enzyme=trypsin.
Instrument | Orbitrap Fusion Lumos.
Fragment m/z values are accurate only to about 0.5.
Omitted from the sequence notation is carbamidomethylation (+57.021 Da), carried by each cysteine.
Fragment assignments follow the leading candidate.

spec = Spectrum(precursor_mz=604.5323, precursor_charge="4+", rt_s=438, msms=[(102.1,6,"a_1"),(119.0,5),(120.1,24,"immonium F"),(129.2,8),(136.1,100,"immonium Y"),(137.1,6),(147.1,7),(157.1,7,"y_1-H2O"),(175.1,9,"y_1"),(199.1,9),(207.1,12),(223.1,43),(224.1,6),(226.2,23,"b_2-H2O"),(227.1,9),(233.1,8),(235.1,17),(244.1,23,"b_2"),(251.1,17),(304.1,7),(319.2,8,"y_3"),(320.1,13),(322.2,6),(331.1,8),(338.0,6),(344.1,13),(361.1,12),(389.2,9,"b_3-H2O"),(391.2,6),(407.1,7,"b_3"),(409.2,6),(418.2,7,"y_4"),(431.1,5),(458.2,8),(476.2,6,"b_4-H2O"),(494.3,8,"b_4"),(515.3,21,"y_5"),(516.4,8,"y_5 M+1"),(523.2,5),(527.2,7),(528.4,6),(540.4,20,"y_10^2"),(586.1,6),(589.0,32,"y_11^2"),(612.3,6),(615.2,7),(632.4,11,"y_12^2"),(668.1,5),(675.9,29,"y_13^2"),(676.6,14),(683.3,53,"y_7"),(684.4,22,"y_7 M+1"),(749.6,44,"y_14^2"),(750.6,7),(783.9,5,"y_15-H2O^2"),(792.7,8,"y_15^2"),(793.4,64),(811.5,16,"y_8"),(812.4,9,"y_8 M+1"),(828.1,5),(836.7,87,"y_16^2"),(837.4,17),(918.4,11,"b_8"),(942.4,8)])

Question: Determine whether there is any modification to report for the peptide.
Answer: Modifications to report: none.

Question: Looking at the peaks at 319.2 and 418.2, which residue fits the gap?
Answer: Between the peaks lies a gap of 99.0, matching valine (V), for which the residue mass is 99.1.

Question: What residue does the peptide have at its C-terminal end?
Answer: Arginine, symbol R.

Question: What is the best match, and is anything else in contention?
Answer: ENYSSYSSFSSPHMKPAPVGSR
Probability correct: 99%